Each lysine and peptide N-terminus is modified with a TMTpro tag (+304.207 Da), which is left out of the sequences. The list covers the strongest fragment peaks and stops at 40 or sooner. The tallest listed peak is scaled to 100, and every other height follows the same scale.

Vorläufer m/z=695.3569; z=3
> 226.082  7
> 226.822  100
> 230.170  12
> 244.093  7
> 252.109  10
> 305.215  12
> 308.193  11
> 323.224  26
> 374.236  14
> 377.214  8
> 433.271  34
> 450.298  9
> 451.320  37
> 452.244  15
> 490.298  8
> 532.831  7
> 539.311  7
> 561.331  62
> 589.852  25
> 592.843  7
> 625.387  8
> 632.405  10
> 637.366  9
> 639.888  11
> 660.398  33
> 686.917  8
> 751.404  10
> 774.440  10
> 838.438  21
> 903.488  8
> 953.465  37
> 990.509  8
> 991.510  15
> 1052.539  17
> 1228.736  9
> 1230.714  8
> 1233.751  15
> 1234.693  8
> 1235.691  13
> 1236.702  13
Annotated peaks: {"305.215": "cleaved tag", "377.214": "y3", "433.271": "b1", "490.298": "y4", "561.331": "b2", "632.405": "a3", "637.366": "y5", "660.398": "b3", "751.404": "y6", "774.440": "b4", "838.438": "y7", "903.488": "b5", "953.465": "y8", "1052.539": "y9"}
Proposed sequence: QQVNEEVDSNFLTTR
Estimated confidence: secure, 99%
Mods: only the fixed ones
Theoretical neutral mass: 2083.0507 Da
Mass error: -0.9 ppm
Bond coverage: 12 of 14
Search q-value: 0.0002
Protein match: FgL, flagellar protein (flgL, Q6MQD2)
Location: 214-228
Protein's organism: Bdellovibrio bacteriovorus
Order not fixed by the main ion series: T13-R15

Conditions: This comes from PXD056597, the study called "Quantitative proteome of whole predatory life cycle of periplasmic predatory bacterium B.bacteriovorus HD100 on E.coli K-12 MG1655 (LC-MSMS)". This sample is of Bdellovibrio bacteriovorus HD100 origin. The sample: strain: HD100 and K-12 MG1655; material: cell pellet; genotype: wild type; medium: Ca/HEPES buffer. Digestion: trypsin. Data were collected on Orbitrap Fusion Lumos.